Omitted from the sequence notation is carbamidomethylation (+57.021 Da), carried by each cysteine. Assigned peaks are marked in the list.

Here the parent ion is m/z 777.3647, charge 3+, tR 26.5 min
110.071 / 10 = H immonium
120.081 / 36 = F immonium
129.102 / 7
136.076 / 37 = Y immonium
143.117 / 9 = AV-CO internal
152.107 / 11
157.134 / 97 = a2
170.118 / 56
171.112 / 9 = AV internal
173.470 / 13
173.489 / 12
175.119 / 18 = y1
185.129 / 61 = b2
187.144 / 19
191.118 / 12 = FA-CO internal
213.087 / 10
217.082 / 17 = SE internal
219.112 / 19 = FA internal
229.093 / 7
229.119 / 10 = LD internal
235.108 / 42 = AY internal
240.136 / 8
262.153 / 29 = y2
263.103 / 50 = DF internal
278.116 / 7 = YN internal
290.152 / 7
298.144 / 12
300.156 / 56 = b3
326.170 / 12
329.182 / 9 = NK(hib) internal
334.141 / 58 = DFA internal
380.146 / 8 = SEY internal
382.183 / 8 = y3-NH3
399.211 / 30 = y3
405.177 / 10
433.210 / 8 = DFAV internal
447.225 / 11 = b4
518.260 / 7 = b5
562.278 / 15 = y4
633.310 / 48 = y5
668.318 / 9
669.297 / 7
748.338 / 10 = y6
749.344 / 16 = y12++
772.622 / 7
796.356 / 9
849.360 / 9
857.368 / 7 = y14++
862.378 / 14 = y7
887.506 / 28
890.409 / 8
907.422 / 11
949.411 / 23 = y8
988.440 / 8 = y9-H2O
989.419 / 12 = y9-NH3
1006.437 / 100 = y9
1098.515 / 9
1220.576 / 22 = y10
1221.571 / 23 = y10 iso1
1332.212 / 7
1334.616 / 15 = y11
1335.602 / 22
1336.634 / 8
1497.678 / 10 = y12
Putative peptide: ALDFAVSEYNK(hib)GSNDAYHSR
Confidence: very likely
Close rivals: none close
Modified residues: hydroxyisobutyrylation on K11
Calculated monoisotopic mass: 2329.0611 Da
Mass error: +4.8 ppm
Intensity explained: 76%
Cleavages seen: 17 of 19
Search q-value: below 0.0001
From protein: Cystatin-C (Cst3, P21460)
Protein's organism: Mus musculus
Precursor neutral mass: 2329.072 Da
Residues whose order the peaks leave open: A1-L2, S7-E8

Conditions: Sample species: Mus musculus. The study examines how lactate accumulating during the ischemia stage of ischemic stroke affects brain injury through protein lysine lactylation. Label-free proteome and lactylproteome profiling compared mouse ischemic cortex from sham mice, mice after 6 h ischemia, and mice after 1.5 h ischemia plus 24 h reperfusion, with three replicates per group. The peptides come from proteins digested with trypsin. Fragmentation: HCD; instrument: Q Exactive Plus.